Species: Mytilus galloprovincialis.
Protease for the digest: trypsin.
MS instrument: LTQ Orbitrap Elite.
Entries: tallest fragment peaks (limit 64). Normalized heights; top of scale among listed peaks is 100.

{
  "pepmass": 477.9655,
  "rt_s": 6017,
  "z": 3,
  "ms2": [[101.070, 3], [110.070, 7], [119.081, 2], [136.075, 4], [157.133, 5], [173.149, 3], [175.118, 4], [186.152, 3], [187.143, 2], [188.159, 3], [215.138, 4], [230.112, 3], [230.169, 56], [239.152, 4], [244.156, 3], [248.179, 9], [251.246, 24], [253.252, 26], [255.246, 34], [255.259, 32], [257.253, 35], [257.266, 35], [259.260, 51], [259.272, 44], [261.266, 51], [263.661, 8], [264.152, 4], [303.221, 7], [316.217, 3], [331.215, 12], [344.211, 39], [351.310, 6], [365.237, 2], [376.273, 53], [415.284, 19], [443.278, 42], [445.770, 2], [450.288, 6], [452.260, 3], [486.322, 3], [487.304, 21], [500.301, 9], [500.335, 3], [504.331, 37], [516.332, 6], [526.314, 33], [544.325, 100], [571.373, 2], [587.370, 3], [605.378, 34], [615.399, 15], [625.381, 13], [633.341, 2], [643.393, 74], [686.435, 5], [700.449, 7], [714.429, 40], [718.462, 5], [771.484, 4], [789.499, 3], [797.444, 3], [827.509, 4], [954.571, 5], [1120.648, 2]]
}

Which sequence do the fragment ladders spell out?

The precursor's neutral mass is 1430.875 Da, given m/z 477.9655 and charge 3+.

The y series goes from the C-terminus, and its starting value is water plus a proton (19.018):
y1 376.273: +357.255 = K(+229.16)
y2 504.331: +128.058 = Q
y3 605.378: +101.047 = T
y4 718.462: +113.084 = L/I
y5 789.499: +71.037 = A
Spacing between the final y ion and MH+: 642.38 = an unresolved gap

b-ion series, N-terminus onward, starting at 1.007 (a proton):
b1 344.211: +343.204 = N with the terminal +229.16
b2 443.278: +99.067 = V
b3 544.325: +101.047 = T
b4 643.393: +99.068 = V
b5 714.429: +71.036 = A
b6 827.509: +113.080 = L/I
Interval from the last b ion to the full peptide (MH+ less H2O): 586.36 = an unresolved gap

Matched to [+229.1629]-NVTVALTQK[+229.1629], 1430.886 Da calc. Caveat: nothing in these steps tells L from I.

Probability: 99%
What each peak is: 101.07 imm(Q); 187.14 internal LT-CO; 215.14 internal LT; 230.11 internal TQ; 230.17 tag ion; 244.16 y2-NH3^2; 316.22 a1; 344.21 b1; 376.27 y1; 415.28 a2; 443.28 b2; 486.32 y2-H2O; 487.30 y2-NH3; 504.33 y2; 516.33 a3; 526.31 b3-H2O; 544.33 b3; 587.37 y3-H2O; 605.38 y3; 615.40 a4; 625.38 b4-H2O; 643.39 b4; 686.44 a5; 700.45 y4-H2O; 714.43 b5; 718.46 y4; 771.48 y5-H2O; 789.50 y5; 827.51 b6